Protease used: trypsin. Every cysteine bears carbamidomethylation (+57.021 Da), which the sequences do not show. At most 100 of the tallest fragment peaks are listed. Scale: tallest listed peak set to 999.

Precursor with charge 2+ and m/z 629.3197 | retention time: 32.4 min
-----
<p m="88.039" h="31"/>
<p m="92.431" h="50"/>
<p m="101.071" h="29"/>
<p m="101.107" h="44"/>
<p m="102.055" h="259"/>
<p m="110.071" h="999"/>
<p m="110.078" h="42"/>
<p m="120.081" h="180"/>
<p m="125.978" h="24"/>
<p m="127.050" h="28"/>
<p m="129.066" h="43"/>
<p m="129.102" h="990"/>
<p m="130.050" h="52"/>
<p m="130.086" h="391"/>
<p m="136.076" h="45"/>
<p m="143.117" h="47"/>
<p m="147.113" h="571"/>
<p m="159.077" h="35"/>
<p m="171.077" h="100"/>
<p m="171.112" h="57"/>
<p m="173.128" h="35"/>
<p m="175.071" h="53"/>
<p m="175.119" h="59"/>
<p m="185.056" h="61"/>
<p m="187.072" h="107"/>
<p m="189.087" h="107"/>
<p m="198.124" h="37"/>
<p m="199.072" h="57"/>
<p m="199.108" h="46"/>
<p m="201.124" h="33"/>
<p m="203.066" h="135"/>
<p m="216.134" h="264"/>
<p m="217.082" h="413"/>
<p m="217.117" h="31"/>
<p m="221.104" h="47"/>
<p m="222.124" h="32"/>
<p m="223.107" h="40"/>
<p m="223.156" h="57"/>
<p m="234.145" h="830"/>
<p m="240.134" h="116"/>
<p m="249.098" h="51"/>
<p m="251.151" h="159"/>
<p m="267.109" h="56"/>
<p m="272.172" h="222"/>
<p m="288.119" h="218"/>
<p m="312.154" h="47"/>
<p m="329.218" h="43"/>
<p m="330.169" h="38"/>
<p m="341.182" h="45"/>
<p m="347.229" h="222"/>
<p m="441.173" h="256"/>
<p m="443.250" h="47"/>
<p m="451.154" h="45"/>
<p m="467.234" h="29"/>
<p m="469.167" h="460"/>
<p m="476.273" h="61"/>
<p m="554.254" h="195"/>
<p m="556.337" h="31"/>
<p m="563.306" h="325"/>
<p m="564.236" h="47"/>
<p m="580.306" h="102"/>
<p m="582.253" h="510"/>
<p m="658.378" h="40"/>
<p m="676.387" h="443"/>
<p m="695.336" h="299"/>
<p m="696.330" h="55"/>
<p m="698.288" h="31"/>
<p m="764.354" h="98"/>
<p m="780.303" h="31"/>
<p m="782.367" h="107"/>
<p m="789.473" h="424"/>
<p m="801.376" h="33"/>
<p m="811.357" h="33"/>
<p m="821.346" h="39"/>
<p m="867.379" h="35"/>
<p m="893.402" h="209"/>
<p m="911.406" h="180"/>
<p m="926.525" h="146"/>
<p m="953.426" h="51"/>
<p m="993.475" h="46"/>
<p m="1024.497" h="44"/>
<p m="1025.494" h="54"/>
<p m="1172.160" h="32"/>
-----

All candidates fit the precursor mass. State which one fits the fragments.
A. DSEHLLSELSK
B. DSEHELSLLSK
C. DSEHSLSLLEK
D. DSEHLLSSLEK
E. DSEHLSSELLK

DSEHLLSELSK, option A.

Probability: 99%
Ion assignments: 147.113: y1 | 234.145: y2 | 347.229: y3 | 476.273: y4 | 563.306: y5 | 676.387: y6 | 789.473: y7 | 926.525: y8 | 203.066: b2 | 469.167: b4 | 582.253: b5 | 695.336: b6 | 782.367: b7 | 911.406: b8 | 1024.497: b9 | 129.102: y1-H2O | 130.086: y1-NH3 | 216.134: y2-H2O | 217.117: y2-NH3 | 329.218: y3-H2O | 658.378: y6-H2O | 185.056: b2-H2O | 451.154: b4-H2O | 564.236: b5-H2O | 764.354: b7-H2O | 893.402: b8-H2O | 88.039: a1 | 175.071: a2 | 441.173: a4 | 554.254: a5 | 173.128: internal LS-CO | 189.087: internal SE-CO | 199.072: internal SE-H2O | 201.124: internal LS | 217.082: internal SE | 223.156: internal HL-CO | 249.098: internal EH-H2O | 251.151: internal HL | 267.109: internal EH | 312.154: internal LSE-H2O | 330.169: internal LSE | 443.250: internal LLSE | 101.107: immonium K | 102.055: immonium E | 110.071: immonium H | 1025.494: b9+i